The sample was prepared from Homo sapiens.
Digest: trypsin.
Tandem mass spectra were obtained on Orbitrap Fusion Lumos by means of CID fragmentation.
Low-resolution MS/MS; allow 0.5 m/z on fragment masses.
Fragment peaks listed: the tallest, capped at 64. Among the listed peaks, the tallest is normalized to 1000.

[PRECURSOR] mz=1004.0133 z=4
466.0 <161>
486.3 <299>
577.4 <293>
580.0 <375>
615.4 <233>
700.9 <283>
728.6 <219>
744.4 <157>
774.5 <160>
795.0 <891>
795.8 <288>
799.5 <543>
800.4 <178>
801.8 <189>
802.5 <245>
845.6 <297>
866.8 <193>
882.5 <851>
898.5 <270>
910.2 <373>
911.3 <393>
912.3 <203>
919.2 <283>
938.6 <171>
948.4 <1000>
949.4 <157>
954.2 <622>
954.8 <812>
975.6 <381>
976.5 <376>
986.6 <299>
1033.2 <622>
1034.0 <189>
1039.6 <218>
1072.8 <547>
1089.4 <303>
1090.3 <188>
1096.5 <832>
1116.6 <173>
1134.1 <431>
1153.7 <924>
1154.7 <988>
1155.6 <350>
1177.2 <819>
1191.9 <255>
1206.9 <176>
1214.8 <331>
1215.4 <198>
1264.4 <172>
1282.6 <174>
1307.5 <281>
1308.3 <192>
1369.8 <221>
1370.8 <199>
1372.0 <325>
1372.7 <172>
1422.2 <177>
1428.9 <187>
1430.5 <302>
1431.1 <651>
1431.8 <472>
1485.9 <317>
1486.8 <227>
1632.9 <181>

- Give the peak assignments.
  486.3 y4+
615.4 y5+ +E
728.6 y6+ +L
799.5 y7+ +A
898.5 y8+ +V
1153.7 y11+ +PSA
577.4 y11++
1282.6 y12+ +E
1369.8 y13+ +S
1089.4 y17++
1307.5 y21++
1372.0 y22++ +E
1485.9 y24++ +DL
466.0 b6++
580.0 b8++ +ID
700.9 b10++ +LE
744.4 b11++ +S
801.8 b12++ +D
845.6 b13++ +S
919.2 b14++ +F
975.6 b15++ +L
1191.9 b16++ +K(+304.21)
795.0 b16+++
911.3 b19+++ +FDS
1431.1 b20++ +E
954.2 b20+++
986.6 b21+++ +P
1372.7 a10+
1039.6 y10-NH3+ or b23+++
800.4 y7+ 13C
1370.8 y13+ 13C

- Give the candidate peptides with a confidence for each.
  1. (+304.21)-SHDDGNIDLESDSFLK(+304.21)FDSEPSAVALELPTR: confident

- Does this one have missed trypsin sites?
  Yes; the enzyme missed 1, after K16.

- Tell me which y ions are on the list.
  y4, y5, y6, y7, y8, y11, y12, y13, y17, y21, y22 and y24.

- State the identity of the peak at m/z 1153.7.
  That's y11+ at m/z 1153.7, in other words the last 11 residues (PSAVALELPTR), charge 1+.